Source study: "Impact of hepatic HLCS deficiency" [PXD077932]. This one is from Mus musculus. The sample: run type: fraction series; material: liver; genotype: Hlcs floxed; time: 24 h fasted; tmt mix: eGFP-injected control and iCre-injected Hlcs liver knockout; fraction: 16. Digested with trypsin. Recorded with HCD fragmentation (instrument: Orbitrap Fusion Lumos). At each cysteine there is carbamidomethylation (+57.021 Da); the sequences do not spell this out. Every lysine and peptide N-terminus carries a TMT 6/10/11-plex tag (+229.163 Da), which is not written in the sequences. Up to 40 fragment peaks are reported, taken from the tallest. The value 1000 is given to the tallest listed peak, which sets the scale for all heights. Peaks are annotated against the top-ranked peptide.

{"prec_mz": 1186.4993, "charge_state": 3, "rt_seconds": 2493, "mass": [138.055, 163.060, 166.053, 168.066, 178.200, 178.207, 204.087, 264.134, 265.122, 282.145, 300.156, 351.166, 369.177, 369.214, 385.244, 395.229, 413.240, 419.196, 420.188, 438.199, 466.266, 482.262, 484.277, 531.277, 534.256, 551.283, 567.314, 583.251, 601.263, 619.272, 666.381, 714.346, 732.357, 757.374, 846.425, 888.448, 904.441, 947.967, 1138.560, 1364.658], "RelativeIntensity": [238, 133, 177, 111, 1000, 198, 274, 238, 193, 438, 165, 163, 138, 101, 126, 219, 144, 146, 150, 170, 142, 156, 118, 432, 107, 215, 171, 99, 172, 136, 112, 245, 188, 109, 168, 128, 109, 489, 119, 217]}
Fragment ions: b2 at 531.277 | b4 at 757.374 | ox HexNAc fragment at 138.055 | ox HexNAc-2H2O at 168.066 | ox HexNAc at 204.087 | Y0^2 at 846.425 | Y1^2 at 947.967 | internal-PEPN at 438.199
Peptide matches:
  WDPEPN[+1864.6342]CTSK selected as M+1 (90%)
Elemental formula: C138[13C]8H232N18[15N]2O78S; Calculated mass: 3555.4732 Da; Protein's organism: Mus musculus; Order not fixed by the main ion series: W1-D2, P3-E4, P5-K10